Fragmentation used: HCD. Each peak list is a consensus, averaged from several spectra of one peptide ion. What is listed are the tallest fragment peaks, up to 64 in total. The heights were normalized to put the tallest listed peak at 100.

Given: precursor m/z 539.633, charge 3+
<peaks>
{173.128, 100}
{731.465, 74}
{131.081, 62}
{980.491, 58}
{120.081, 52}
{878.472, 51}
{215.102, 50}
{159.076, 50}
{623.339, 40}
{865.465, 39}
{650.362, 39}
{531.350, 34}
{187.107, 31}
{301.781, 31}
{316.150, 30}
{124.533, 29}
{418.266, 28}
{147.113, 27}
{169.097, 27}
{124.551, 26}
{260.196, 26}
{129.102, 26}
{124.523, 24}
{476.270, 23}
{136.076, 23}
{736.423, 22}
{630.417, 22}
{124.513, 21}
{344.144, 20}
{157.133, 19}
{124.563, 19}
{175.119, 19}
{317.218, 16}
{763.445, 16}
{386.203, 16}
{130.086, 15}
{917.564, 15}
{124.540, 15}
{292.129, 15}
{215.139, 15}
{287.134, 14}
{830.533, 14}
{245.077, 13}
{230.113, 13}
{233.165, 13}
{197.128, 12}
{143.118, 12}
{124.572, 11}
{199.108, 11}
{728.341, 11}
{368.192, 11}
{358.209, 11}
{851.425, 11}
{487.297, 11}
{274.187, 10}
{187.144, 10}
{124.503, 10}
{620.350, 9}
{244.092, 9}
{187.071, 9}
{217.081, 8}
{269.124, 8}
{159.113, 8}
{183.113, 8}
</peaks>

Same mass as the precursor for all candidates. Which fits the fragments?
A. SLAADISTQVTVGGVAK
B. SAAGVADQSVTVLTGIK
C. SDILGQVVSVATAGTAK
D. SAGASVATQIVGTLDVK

Selected: B, SAAGVADQSVTVLTGIK.

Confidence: firm, 99%
Ions assigned: y1 at 147.113 | y2 at 260.196 | y3 at 317.218 | y3^2 at 159.113 | y4 at 418.266 | y5 at 531.350 | y6 at 630.417 | y7 at 731.465 | y8 at 830.533 | y9 at 917.564 | b2 at 159.076 | b3 at 230.113 | b4 at 287.134 | b5 at 386.203 | y1-H2O at 129.102 | y1-NH3 at 130.086 | b4-H2O at 269.124 | b5-H2O at 368.192 | a2 at 131.081 | a5 at 358.209